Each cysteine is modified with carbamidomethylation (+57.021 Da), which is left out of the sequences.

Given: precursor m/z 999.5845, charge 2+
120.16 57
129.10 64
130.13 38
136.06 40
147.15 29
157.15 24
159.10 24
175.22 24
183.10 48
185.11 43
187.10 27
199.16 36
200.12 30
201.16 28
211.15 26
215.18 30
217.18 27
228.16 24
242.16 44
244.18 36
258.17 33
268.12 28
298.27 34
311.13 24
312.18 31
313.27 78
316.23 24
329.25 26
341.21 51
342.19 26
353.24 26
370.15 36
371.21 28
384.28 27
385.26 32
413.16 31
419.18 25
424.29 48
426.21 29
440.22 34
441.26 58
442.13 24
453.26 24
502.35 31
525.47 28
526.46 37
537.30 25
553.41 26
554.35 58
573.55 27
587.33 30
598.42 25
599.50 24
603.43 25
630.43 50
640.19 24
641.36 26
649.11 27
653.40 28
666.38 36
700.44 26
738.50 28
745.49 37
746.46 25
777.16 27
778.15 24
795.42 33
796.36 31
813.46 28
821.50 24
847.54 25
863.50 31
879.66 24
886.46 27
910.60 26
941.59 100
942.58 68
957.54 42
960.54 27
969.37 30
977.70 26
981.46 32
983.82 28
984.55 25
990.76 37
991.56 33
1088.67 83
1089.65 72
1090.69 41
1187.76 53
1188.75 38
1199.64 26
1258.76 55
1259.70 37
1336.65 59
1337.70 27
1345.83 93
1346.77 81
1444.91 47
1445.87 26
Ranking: {"ALQAGLVSAVFPVDKLLEK": "99%"}
Molecular formula: C93H156N22O26
Mass error: -0.8 ppm
Matched intensity: 41%
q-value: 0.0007
Protein match: Enoyl-CoA hydratase, mitochondrial (A0A913Y3E0)
Protein's organism: Exaiptasia diaphana
Precursor neutral mass: 1997.154 Da
Residues whose order the peaks leave open: A1-L2, P12-V13, L16-E18
Fragment matches:
* 941.59 = y8
* 1345.83 = y12
* 1088.67 = y9
* 1346.77 = y12 M+1
* 313.27 = b3
* 1089.65 = y9 M+1
* 942.58 = y8 M+1
* 129.10 = y1-18
* 554.35 = b6
* 441.26 = b5
* 120.16 = Imm-F
* 1258.76 = y11
* 1187.76 = y10
* 630.43 = y5
* 424.29 = b5-17
* 1444.91 = y13
* 185.11 = b2
* 1188.75 = y10 M+1
* 745.49 = y6
* 1259.70 = y11 M+1
* 990.76 = prec-18^2
* 502.35 = y4
* 147.15 = y1
* 653.40 = b7
* 384.28 = b4
* 910.60 = b10
* 1445.87 = y13 M+1
* 537.30 = b6-17
* 157.15 = a2

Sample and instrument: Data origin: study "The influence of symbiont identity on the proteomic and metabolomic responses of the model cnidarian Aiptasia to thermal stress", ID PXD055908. The sample derives from Exaiptasia diaphana. The study asks how the identity of the dinoflagellate symbiont (native Breviolum minutum versus non-native Symbiodinium microadriaticum or Durusdinium trenchii) shapes the host proteome and metabolome response of the anemone Aiptasia to heat stress. Inoculated anemones were kept at control temperature or ramped to 32 °C, with 5 replicate jars per symbiont and temperature, and the host fraction was analysed. Recorded for this sample: material: host tissue fraction (symbionts removed). Proteolysis: trypsin. Acquisition details: instrument Orbitrap Fusion Lumos, fragmentation HCD. Expect fragment mass errors of up to 0.5 m/z.